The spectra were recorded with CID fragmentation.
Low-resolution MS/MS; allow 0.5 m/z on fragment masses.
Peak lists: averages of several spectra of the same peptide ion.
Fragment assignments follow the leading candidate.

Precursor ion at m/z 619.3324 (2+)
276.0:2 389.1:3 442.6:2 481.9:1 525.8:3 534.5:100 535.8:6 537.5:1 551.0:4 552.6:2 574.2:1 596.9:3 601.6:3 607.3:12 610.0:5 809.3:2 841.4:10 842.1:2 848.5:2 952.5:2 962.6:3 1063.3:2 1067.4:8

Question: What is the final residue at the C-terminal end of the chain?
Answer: It is arginine (R).

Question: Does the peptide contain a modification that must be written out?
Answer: The answer is no.

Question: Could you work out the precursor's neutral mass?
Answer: 1236.650 Da, obtained as 2 × (m/z − 1.00728).

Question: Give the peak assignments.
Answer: 276.0 = y2 | 389.1 = y3 | 534.5 = y9²⁺ | 607.3 = y5 | 841.4 = y7 | 962.6 = b9 | 1067.4 = y9

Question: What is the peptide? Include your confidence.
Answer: VAPEFSAFLTR
Est. probability: 99%
Not ruled out: none